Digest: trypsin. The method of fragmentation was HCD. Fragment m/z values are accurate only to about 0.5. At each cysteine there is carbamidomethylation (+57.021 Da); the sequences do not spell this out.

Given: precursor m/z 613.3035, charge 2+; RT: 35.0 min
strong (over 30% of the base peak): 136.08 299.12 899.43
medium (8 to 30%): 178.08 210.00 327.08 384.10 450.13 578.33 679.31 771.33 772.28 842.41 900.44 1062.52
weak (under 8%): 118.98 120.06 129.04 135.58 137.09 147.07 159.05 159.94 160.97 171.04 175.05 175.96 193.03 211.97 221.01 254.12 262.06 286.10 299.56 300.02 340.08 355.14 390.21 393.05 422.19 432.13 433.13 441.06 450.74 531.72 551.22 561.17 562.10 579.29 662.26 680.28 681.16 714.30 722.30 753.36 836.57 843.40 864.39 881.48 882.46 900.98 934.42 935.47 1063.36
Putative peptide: YYGYTGAFRK
Conf.: secure
Other possibilities: -
Mods: none
Mass error: -0.3 ppm
Share of listed intensity explained: 50%
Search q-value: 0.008
Neutral mass: 1224.592 Da
Ion assignments:
- 129.04: y1-H2O+
- 147.07: y1+
- 286.10: y2-NH3+
- 299.12: a2+
- 327.08: b2+
- 384.10: b3+
- 432.13: y3-H2O+
- 450.13: y3+ or y8++
- 578.33: y5+
- 579.29: y5+ M+1
- 662.26: y6-NH3+
- 679.31: y6+
- 680.28: y6+ M+1
- 842.41: y7+
- 843.40: y7+ M+1
- 881.48: y8-H2O+
- 882.46: y8-NH3+
- 899.43: y8+
- 900.44: y8+ M+1
- 1062.52: y9+
- 1063.36: y9+ M+1